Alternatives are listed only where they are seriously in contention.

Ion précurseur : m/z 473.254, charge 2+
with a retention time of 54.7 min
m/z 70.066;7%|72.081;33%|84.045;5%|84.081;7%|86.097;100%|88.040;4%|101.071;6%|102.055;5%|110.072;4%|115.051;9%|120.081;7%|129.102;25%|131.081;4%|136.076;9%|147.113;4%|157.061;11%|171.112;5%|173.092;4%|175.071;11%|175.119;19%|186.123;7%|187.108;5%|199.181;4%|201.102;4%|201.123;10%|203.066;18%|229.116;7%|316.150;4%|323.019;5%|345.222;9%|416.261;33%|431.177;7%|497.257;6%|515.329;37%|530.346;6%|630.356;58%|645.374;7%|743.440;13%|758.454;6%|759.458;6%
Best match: SDIDVAAVR
Confidence: firm
Other candidates: none
Monoisotopic mass: 944.4927 Da
Matched intensity: 69%
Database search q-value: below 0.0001
Neutral mass: 944.493 Da
Annotated peaks:
m/z 70.066;7% "?"|72.081;33% "immonium V"|84.045;5% "?"|84.081;7% "?"|86.097;100% "immonium L/I"|88.040;4% "immonium D"|101.071;6% "?"|102.055;5% "?"|110.072;4% "?"|115.051;9% "?"|120.081;7% "?"|129.102;25% "?"|131.081;4% "?"|136.076;9% "?"|147.113;4% "?"|157.061;11% "?"|171.112;5% "int(VA)"|173.092;4% "?"|175.071;11% "a2"|175.119;19% "y1"|186.123;7% "?"|187.108;5% "?"|199.181;4% "?"|201.102;4% "?"|201.123;10% "int(DI-CO)"|203.066;18% "b2"|229.116;7% "int(DI)"|316.150;4% "b3"|323.019;5% "?"|345.222;9% "y3"|416.261;33% "y4"|431.177;7% "b4"|497.257;6% "?"|515.329;37% "y5"|530.346;6% "?"|630.356;58% "y6"|645.374;7% "?"|743.440;13% "y7"|758.454;6% "?"|759.458;6% "?"

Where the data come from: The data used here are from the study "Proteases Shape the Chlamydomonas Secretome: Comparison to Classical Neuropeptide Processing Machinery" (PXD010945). The sample originates from Chlamydomonas reinhardtii. Conditions of this sample: material: soluble secretome of mating gametes; extract: SDS-PAGE gel slice, tryptic digest. The peptides result from digestion with trypsin. Acquisition instrument: Orbitrap Fusion.